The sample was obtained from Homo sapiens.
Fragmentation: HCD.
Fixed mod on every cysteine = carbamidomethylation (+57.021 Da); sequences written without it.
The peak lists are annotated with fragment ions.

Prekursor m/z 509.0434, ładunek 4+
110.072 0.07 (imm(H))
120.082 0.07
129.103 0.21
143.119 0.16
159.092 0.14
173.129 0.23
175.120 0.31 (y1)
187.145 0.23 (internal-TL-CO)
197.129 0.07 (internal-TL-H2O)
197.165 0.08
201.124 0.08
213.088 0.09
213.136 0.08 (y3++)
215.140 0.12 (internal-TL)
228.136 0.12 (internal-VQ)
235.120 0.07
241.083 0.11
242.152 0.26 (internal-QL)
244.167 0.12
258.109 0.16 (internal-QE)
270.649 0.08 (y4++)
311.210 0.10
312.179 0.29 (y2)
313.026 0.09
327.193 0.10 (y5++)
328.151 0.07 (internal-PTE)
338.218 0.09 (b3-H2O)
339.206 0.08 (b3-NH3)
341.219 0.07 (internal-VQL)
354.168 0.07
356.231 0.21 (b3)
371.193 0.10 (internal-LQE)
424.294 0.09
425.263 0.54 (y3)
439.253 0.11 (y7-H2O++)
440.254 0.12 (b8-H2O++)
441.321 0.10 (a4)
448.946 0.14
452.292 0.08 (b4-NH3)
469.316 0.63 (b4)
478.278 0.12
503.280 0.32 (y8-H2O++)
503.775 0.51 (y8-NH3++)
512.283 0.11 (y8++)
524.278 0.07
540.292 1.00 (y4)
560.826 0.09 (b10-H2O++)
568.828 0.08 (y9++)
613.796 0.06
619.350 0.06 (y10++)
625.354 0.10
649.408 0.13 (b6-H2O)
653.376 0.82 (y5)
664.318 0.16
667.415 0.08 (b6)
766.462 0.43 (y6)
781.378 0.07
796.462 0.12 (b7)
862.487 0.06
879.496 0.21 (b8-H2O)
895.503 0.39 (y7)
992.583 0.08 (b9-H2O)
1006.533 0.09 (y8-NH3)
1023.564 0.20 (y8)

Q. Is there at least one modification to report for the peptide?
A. Negative.

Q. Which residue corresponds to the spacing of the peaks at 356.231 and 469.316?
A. The match is leucine or isoleucine (L/I): gap 113.085, residue mass 113.084.

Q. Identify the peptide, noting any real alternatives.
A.
1. KVQLPTETLQELLDLHR (confidence 99%)

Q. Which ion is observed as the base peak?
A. m/z 540.292 represents y4, namely the last 4 residues (DLHR), charge 1+.

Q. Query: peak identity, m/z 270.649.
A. The peak at m/z 270.649 comes from y4++, that is, the last 4 residues (DLHR), charge 2+.

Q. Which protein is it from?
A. Guanylate-binding protein 1 (GBP1, P32455), residues 342 to 358 (not unique: other genes encoding it, 1).

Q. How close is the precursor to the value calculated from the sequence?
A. Expected m/z 509.0402; deviation +6.3 ppm.